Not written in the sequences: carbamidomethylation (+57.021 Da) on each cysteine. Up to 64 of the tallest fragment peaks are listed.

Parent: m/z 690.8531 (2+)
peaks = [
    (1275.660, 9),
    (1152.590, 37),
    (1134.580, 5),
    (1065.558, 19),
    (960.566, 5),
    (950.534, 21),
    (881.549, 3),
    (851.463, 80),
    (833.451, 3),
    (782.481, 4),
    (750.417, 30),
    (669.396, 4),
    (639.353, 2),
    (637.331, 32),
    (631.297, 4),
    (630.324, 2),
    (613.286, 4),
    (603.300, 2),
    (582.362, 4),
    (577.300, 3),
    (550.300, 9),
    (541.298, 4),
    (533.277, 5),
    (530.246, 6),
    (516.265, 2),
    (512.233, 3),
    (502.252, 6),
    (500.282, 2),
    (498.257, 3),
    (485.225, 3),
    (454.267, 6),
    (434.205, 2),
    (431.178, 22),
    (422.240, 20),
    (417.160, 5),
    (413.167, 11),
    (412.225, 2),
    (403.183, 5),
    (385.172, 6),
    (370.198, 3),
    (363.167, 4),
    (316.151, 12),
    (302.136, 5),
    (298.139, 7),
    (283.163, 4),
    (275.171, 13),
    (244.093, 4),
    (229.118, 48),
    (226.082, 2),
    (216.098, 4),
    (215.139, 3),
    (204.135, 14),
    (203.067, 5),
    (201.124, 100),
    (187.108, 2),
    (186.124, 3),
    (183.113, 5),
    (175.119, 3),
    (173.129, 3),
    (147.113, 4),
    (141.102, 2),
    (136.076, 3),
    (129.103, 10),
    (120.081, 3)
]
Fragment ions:
  147.113 y1 +K
  204.135 y2 +G
  275.171 y3 +A
  422.240 y4 +F
  550.300 y5 +Q
  637.331 y6 +S
  750.417 y7 +L
  851.463 y8 +T
  950.534 y9 +V
  1065.558 y10 +D
  1152.590 y11 +S
  229.118 b2 +DL
  316.151 b3 +S
  431.178 b4 +D
  530.246 b5 +V
  631.297 b6 +T
  129.103 y1-H2O
  186.124 y2-H2O
  187.108 y2-NH3
  833.451 y8-H2O
  1134.580 y11-H2O
  298.139 b3-H2O
  413.167 b4-H2O
  512.233 b5-H2O
  613.286 b6-H2O
  201.124 a2
  403.183 a4
  502.252 a5
  603.300 a6
  203.067 int(SD)
  215.139 int(TL)
  216.098 int(SQ)
  302.136 int(SDV)
  363.167 int(SQF)
  434.205 int(SQFA)
  120.081 immonium F
Sequences that fit:
1) DLSDVTLSQFAGK [0.99]
Modified residues: none
Elemental formula: C60H97N15O22
Error: -1.2 ppm
Share of listed intensity explained: 84%
Backbone bonds with an ion: 11 of 12
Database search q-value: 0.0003
Order not fixed by the main ion series: D1-L2

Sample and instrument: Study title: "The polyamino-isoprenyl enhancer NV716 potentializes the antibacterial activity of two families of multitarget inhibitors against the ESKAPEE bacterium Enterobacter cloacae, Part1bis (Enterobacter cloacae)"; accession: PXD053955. Species sampled: Enterobacter cloacae. The sample: strain: ATCC 23355; material: cell lysate; extract: streptavidin enrichment of click-labelled proteins. Enzymatic digestion was performed using trypsin. Instrument of acquisition: Q Exactive Plus. Charge deconvolution was applied to those fragments whose charge was readable.